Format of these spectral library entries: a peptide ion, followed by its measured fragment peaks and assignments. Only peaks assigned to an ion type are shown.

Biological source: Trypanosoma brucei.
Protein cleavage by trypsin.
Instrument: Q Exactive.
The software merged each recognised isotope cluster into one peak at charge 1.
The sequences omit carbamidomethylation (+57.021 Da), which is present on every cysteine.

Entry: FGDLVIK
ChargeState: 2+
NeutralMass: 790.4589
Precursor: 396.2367
peakList:
  - {mz: 120.081, intensity: 100, ann: "Imm-F"}
  - {mz: 129.103, intensity: 17, ann: "y1-H2O+"}
  - {mz: 130.087, intensity: 11, ann: "y1-NH3+"}
  - {mz: 147.113, intensity: 17, ann: "y1+"}
  - {mz: 177.103, intensity: 5, ann: "a2+"}
  - {mz: 205.098, intensity: 3, ann: "b2+"}
  - {mz: 260.198, intensity: 11, ann: "y2+"}
  - {mz: 286.140, intensity: 11, ann: "int GDL"}
  - {mz: 320.124, intensity: 4, ann: "b3+"}
  - {mz: 328.187, intensity: 3, ann: "int DLV"}
  - {mz: 359.265, intensity: 4, ann: "y3+"}
  - {mz: 385.208, intensity: 9, ann: "int GDLV"}
  - {mz: 472.348, intensity: 3, ann: "y4+"}
  - {mz: 587.376, intensity: 3, ann: "y5+"}
  - {mz: 644.398, intensity: 26, ann: "y6+"}
Confidence in the match: very high, 99%

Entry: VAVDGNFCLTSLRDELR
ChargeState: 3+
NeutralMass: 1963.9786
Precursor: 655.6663
peakList:
  - {mz: 102.056, intensity: 9, ann: "Imm-E"}
  - {mz: 120.081, intensity: 21, ann: "Imm-F"}
  - {mz: 143.118, intensity: 35, ann: "a2+"}
  - {mz: 171.113, intensity: 38, ann: "b2+"}
  - {mz: 175.119, intensity: 29, ann: "y1+"}
  - {mz: 187.144, intensity: 9, ann: "int LT-CO"}
  - {mz: 201.124, intensity: 5, ann: "int SL"}
  - {mz: 215.140, intensity: 7, ann: "int LT"}
  - {mz: 288.204, intensity: 22, ann: "y2+"}
  - {mz: 417.245, intensity: 8, ann: "y3+"}
  - {mz: 631.833, intensity: 7, ann: "y10++"}
  - {mz: 762.393, intensity: 6, ann: "y12++"}
  - {mz: 1409.725, intensity: 18, ann: "y11+"}
  - {mz: 1563.752, intensity: 6, ann: "y13-NH3+"}
  - {mz: 1580.789, intensity: 100, ann: "y13+"}
  - {mz: 1678.788, intensity: 9, ann: "y14-NH3+"}
  - {mz: 1695.813, intensity: 100, ann: "y14+"}
  - {mz: 1794.883, intensity: 75, ann: "y15+"}
  - {mz: 1865.924, intensity: 36, ann: "y16+"}
Confidence in the match: very high, 99%

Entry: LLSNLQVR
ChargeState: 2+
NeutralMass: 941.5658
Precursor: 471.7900
peakList:
  - {mz: 158.092, intensity: 3, ann: "y1-NH3+"}
  - {mz: 173.128, intensity: 2, ann: "int LS-CO"}
  - {mz: 175.119, intensity: 17, ann: "y1+"}
  - {mz: 199.181, intensity: 39, ann: "a2+"}
  - {mz: 201.124, intensity: 4, ann: "int LS"}
  - {mz: 202.083, intensity: 2, ann: "int SN"}
  - {mz: 227.176, intensity: 10, ann: "b2+"}
  - {mz: 242.150, intensity: 3, ann: "int LQ"}
  - {mz: 274.188, intensity: 5, ann: "y2+"}
  - {mz: 315.167, intensity: 3, ann: "int LSN"}
  - {mz: 402.247, intensity: 7, ann: "y3+"}
  - {mz: 443.225, intensity: 2, ann: "int SNLQ"}
  - {mz: 515.331, intensity: 6, ann: "y4+"}
  - {mz: 629.375, intensity: 11, ann: "y5+"}
  - {mz: 699.382, intensity: 3, ann: "y6-NH3+"}
  - {mz: 716.406, intensity: 100, ann: "y6+"}
  - {mz: 811.476, intensity: 3, ann: "y7-H2O+"}
  - {mz: 829.492, intensity: 16, ann: "y7+"}
Confidence in the match: very high, 99%

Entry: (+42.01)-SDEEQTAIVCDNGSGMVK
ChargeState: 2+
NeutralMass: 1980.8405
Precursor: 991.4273
peakList:
  - {mz: 101.071, intensity: 2, ann: "Imm-Q"}
  - {mz: 102.056, intensity: 9, ann: "a1+"}
  - {mz: 129.102, intensity: 7, ann: "y1-H2O+"}
  - {mz: 130.087, intensity: 5, ann: "y1-NH3+"}
  - {mz: 147.113, intensity: 12, ann: "y1+"}
  - {mz: 212.103, intensity: 8, ann: "int QT-H2O"}
  - {mz: 217.082, intensity: 4, ann: "a2+"}
  - {mz: 227.067, intensity: 20, ann: "b2-H2O+"}
  - {mz: 230.114, intensity: 4, ann: "int QT"}
  - {mz: 240.098, intensity: 4, ann: "int EQ-H2O"}
  - {mz: 241.081, intensity: 4, ann: "int EE-H2O"}
  - {mz: 245.077, intensity: 40, ann: "b2+"}
  - {mz: 246.181, intensity: 6, ann: "y2+"}
  - {mz: 258.108, intensity: 5, ann: "int EQ"}
  - {mz: 259.092, intensity: 12, ann: "int EE"}
  - {mz: 346.125, intensity: 6, ann: "a3+"}
  - {mz: 356.108, intensity: 9, ann: "b3-H2O+"}
  - {mz: 374.120, intensity: 56, ann: "b3+"}
  - {mz: 377.220, intensity: 2, ann: "y3+"}
  - {mz: 434.244, intensity: 10, ann: "y4+"}
  - {mz: 485.153, intensity: 10, ann: "b4-H2O+"}
  - {mz: 503.164, intensity: 39, ann: "b4+"}
  - {mz: 521.275, intensity: 5, ann: "y5+"}
  - {mz: 578.299, intensity: 9, ann: "y6+"}
  - {mz: 613.214, intensity: 3, ann: "b5-H2O+"}
  - {mz: 631.218, intensity: 7, ann: "b5+"}
  - {mz: 692.341, intensity: 19, ann: "y7+"}
  - {mz: 714.258, intensity: 75, ann: "b6-H2O+"}
  - {mz: 732.265, intensity: 22, ann: "b6+"}
  - {mz: 785.296, intensity: 59, ann: "b7-H2O+"}
  - {mz: 803.303, intensity: 7, ann: "b7+"}
  - {mz: 807.361, intensity: 10, ann: "y8+"}
  - {mz: 916.387, intensity: 2, ann: "b8+"}
  - {mz: 950.364, intensity: 7, ann: "y9-NH3+"}
  - {mz: 967.400, intensity: 63, ann: "y9+"}
  - {mz: 1049.447, intensity: 3, ann: "y10-NH3+"}
  - {mz: 1066.468, intensity: 100, ann: "y10+"}
  - {mz: 1179.552, intensity: 48, ann: "y11+"}
  - {mz: 1250.589, intensity: 17, ann: "y12+"}
  - {mz: 1351.645, intensity: 14, ann: "y13+"}
Confidence in the match: very high, 99%

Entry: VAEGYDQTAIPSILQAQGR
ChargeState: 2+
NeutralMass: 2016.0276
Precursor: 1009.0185
peakList:
  - {mz: 136.076, intensity: 3, ann: "Imm-Y"}
  - {mz: 175.120, intensity: 2, ann: "y1+"}
  - {mz: 201.087, intensity: 2, ann: "int AE"}
  - {mz: 230.114, intensity: 2, ann: "int QT"}
  - {mz: 232.141, intensity: 1, ann: "y2+"}
  - {mz: 258.108, intensity: 2, ann: "int AEG"}
  - {mz: 279.098, intensity: 2, ann: "int YD"}
  - {mz: 360.199, intensity: 2, ann: "y3+"}
  - {mz: 431.240, intensity: 2, ann: "y4+"}
  - {mz: 635.266, intensity: 1, ann: "b6+"}
  - {mz: 672.382, intensity: 5, ann: "y6+"}
  - {mz: 864.379, intensity: 1, ann: "b8+"}
  - {mz: 917.402, intensity: 1, ann: "b9-H2O+"}
  - {mz: 969.549, intensity: 100, ann: "y9+"}
  - {mz: 1082.621, intensity: 8, ann: "y10+"}
  - {mz: 1153.661, intensity: 12, ann: "y11+"}
  - {mz: 1254.692, intensity: 5, ann: "y12+"}
  - {mz: 1497.794, intensity: 2, ann: "y14+"}
Confidence in the match: very high, 99%